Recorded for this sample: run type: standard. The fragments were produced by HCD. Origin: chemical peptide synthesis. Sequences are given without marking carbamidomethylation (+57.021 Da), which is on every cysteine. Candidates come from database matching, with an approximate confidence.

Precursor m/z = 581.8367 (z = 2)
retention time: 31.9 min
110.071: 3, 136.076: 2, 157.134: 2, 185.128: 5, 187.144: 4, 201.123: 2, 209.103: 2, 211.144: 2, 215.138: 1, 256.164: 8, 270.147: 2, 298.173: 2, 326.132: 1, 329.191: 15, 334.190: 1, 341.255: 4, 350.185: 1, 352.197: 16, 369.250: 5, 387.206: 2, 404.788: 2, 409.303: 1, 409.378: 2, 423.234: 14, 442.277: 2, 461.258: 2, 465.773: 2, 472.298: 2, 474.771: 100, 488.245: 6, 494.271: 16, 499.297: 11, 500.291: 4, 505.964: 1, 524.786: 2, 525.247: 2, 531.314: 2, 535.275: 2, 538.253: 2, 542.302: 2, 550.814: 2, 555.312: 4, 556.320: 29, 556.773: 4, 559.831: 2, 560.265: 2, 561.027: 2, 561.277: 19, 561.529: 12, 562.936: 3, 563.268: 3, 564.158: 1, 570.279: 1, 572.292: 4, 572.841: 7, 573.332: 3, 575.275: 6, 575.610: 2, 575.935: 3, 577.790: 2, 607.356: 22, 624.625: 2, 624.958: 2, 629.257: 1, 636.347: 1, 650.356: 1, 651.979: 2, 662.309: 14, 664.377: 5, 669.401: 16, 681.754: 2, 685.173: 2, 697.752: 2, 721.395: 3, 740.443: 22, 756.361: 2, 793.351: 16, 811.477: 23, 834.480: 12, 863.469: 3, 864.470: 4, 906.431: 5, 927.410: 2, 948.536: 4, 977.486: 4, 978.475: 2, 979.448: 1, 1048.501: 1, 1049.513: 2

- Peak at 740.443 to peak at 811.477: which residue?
  The spacing comes out at 71.034. That corresponds to alanine (A), residue mass 71.037.

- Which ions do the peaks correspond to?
  110.071 -> imm(H), 157.134 -> internal-AL-CO, 185.128 -> internal-AL, 187.144 -> a2, 209.103 -> internal-HA, 211.144 -> internal-LP, 215.138 -> b2, 256.164 -> internal-AAL, 270.147 -> y6-NH3++, 329.191 -> y3, 334.190 -> b3-H2O, 352.197 -> b3, 423.234 -> b4, 442.277 -> y4, 474.771 -> y10++, 494.271 -> b5, 499.297 -> y5, 531.314 -> y11++, 556.320 -> y6, 607.356 -> b6, 664.377 -> b7, 669.401 -> y7, 721.395 -> b8, 740.443 -> y8, 811.477 -> y9, 834.480 -> b9, 948.536 -> y10

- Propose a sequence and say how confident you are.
  TLHAALGGLPGR
Confidence: almost certain, 99%

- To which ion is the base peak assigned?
  m/z 474.771: y10++, the last 10 residues (HAALGGLPGR), charge 2+.

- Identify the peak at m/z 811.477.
  The ion y9 gives the peak at m/z 811.477; it corresponds to the last 9 residues (AALGGLPGR), charge 1+.

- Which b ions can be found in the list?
  b2, b3, b4, b5, b6, b7, b8 and b9.

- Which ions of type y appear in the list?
  y3, y4, y5, y6, y7, y8, y9, y10 and y11.